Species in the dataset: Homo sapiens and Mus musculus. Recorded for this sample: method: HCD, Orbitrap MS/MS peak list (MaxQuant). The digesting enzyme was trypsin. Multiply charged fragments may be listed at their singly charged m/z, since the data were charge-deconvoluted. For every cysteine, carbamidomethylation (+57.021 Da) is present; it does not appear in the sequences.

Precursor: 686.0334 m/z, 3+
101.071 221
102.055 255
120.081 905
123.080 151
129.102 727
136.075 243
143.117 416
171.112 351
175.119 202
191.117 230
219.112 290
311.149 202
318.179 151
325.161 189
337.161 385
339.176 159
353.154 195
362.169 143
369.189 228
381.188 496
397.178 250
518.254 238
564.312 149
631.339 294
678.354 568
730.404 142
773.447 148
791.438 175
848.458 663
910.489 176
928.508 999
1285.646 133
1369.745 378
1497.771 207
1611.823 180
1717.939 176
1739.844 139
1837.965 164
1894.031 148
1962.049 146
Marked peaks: 120.08 (imm(F)); 848.46 (y7); 678.35 (y5); 219.11 (b2); 102.06 (imm(E)); 191.12 (a2); 101.07 (imm(Q)); 175.12 (y1); 1611.82 (y14); 910.49 (y16-H2O^2+); 791.44 (y6); 1837.97 (y16); 564.31 (y4)
Ranked matches:
1. FALLKGSFSEQGINEFLR: 90%
PTMs: none
Chemical formula: C95H146N24O27
Mass error: -0.3 ppm
Explained intensity: 36%
Cleavages seen: 7 of 17
Order not shown by the fragments: F1-A2, K5-Q11, E15-L17